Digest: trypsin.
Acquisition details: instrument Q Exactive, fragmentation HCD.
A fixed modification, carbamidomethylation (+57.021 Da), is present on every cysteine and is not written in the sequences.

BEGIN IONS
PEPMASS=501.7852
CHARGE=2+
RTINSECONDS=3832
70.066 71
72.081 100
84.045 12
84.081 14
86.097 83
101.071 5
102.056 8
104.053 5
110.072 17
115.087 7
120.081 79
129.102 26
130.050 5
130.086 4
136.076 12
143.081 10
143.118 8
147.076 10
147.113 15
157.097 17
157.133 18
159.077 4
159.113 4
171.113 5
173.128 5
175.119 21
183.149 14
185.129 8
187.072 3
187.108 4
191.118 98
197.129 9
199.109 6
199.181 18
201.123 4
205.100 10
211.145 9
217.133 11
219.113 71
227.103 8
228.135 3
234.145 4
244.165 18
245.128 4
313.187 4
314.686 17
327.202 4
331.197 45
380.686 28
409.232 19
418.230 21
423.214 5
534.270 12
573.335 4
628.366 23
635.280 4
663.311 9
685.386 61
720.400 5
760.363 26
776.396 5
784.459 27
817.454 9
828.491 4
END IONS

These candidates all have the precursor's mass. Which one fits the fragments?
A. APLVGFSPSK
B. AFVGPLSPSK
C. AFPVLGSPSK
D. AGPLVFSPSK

B (AFVGPLSPSK). Matching b and y ions: 4 for A, 9 for B, 6 for C and 4 for D.

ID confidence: near certain
Peak labels: 70.07: imm(P); 72.08: imm(V); 84.08: imm(K-NH3); 86.10: imm(L/I); 120.08: imm(F); 129.10: y1-H2O; 130.09: y1-NH3; 147.11: y1; 157.10: int VG; 173.13: int LS-CO; 183.15: int PL-CO; 191.12: a2; 201.12: int LS; 211.15: int PL; 219.11: b2; 234.15: y2; 313.19: y3-H2O; 314.69: y6++; 331.20: y3; 418.23: y4; 628.37: y6; 685.39: y7; 784.46: y8